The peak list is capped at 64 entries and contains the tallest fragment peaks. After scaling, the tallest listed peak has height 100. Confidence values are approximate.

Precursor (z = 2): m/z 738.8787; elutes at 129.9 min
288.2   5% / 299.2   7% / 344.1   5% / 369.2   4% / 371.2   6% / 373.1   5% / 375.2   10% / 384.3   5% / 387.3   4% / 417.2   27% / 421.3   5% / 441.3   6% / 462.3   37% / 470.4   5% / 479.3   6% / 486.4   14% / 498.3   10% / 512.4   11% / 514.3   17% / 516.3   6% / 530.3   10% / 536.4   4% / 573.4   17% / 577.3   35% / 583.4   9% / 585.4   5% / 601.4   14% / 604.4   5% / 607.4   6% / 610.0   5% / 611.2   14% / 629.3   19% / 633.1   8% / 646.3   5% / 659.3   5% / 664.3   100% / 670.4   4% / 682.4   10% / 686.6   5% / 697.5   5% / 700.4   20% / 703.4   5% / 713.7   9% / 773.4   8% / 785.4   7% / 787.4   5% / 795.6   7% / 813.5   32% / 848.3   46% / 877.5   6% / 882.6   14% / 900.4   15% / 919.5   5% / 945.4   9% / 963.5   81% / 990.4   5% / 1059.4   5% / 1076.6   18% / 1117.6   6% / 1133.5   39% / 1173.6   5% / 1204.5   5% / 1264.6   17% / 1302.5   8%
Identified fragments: 375.2 y3 | 462.3 y4 | 577.3 y5 | 664.3 y6 | 848.3 y8 | 963.5 y9 | 1076.6 y10 | 1133.5 y11 | 1264.6 y12 | 344.1 b3 | 514.3 b5 | 629.3 b6 | 813.5 b8 | 900.4 b9 | 1173.6 b12 | 1302.5 b13 | 646.3 y6-H2O | 945.4 y9-H2O | 1059.4 y10-NH3 | 611.2 b6-H2O | 882.6 b9-H2O | 373.1 a4 | 486.4 a5 | 601.4 a6 | 785.4 a8
Shortlist:
1. VIMGLDLASDSAER, 95%
Formula: C61H105N17O23S; Precursor error: +9.4 ppm; Intensity explained: 67%; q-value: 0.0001; Measured neutral mass: 1475.743 Da; Residues whose order the peaks leave open: V1-I2, L7-A8

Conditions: Sample from Leishmania donovani. Protease used: trypsin. Mass spectrometer used: LTQ Orbitrap Velos. Low-resolution MS/MS; allow 0.5 m/z on fragment masses.